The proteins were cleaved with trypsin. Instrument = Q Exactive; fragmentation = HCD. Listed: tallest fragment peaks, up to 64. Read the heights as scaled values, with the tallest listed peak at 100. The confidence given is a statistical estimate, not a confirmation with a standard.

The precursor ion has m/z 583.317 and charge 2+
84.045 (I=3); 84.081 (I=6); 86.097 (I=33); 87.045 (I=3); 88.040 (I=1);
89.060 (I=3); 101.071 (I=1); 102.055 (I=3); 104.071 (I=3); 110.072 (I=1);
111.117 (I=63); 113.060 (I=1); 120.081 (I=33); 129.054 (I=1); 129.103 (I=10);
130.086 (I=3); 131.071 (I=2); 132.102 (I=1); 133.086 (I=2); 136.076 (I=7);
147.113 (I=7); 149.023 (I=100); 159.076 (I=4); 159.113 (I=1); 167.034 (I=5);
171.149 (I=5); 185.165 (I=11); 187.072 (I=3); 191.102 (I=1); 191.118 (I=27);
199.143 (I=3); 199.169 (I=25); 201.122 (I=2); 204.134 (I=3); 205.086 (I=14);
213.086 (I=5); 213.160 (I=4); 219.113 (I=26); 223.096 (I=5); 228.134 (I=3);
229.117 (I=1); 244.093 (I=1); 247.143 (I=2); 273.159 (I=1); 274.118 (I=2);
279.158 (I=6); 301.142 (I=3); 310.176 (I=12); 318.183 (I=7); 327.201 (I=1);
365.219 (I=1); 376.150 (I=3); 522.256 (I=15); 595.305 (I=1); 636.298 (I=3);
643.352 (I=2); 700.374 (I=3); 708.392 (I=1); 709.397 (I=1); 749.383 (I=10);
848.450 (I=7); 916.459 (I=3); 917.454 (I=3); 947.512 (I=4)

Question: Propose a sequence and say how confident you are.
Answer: AFVVLNPDYK
ID confidence: firm

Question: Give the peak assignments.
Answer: {"imm(K-NH3)": 84.081, "imm(L/I)": 86.097, "imm(D)": 88.040, "imm(F)": 120.081, "y1-H2O": 129.103, "y1-NH3": 130.086, "imm(Y)": 136.076, "y1": 147.113, "a2": 191.118, "b2": 219.113, "y2": 310.176, "b3": 318.183, "internal VLN": 327.201, "internal PDY": 376.150, "y4": 522.256, "y5": 636.298, "y6": 749.383, "y7": 848.450, "y8": 947.512}

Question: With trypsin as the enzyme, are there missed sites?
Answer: Missed sites: 0.